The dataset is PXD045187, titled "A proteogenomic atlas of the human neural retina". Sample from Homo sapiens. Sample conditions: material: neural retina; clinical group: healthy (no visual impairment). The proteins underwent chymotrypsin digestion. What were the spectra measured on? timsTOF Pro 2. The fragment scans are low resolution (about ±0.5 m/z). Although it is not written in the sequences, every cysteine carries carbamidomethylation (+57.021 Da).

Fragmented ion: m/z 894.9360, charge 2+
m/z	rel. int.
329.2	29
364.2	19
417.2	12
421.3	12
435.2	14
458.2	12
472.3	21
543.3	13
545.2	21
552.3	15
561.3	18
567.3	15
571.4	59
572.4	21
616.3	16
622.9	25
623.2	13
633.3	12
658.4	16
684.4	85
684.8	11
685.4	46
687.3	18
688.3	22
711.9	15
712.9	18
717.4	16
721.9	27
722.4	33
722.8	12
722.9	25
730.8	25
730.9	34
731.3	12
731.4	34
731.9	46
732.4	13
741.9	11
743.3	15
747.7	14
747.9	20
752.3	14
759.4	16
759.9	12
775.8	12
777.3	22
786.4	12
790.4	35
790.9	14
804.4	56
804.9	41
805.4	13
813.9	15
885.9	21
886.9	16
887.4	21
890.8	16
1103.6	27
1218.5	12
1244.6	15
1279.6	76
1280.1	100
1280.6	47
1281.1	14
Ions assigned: 684.4 (b6) | 571.4 (b5) | 804.4 (b15 2+) | 730.9 (b14 2+) | 329.2 (y2) | 572.4 (b5 isotope) | 885.9 (prec-H2O 2+) | 472.3 (b4) | 545.2 (y4) | 687.3 (y6) | 616.3 (y5) | 1244.6 (b12) | 1218.5 (y11) | 786.4 (y7) | 458.2 (y3)
Interpretation: TEKIVIGM(ox)DVAASEFY (secure, 99%)
Modifications: oxidation on M8
Chemical formula: C80H125N17O27S
Monoisotopic mass: 1787.8652 Da
Precursor mass error: -4.3 ppm
Share of listed intensity explained: 28%
Bonds covered: 10 of 15
Organism: Homo sapiens
Neutral mass: 1787.857 Da